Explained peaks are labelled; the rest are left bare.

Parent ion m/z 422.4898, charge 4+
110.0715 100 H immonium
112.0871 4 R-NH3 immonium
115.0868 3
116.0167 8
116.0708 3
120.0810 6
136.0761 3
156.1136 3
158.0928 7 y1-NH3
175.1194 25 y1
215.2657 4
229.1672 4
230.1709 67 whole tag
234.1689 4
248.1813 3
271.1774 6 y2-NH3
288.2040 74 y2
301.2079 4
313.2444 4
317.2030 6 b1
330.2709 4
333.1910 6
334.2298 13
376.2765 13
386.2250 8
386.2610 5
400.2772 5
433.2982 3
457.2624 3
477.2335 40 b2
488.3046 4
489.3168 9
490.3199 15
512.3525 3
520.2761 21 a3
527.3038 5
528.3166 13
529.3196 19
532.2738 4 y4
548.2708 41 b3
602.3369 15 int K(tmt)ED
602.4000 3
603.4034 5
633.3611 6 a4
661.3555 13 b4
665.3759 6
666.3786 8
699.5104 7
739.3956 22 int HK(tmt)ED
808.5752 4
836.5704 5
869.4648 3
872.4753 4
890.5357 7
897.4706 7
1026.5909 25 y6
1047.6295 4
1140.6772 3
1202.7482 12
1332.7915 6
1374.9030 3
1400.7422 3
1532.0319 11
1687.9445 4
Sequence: (tmt)-SC(cam)AIHK(tmt)EDLR
Reliability: very high
PTMs: a TMT 6/10/11-plex tag on the N-terminus, carbamidomethylation on C2 and a TMT 6/10/11-plex tag on K6
Calculated mass: 1685.9289 Da
Error: +0.7 ppm
Bonds covered: 7 of 9
Source protein: BAH and coiled-coil domain-containing protein 1 (BAHCC1, Q9P281)
Location: 1902-1911
Neutral mass: 1685.930 Da
Residues the ladder does not order: H5-K6, E7-D8

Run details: Species: Homo sapiens. The digest was prepared with trypsin. The experiment used Q Exactive HF-X as its mass spectrometer. Fragment m/z values are singly charged equivalents where a charge could be assigned, and as recorded otherwise.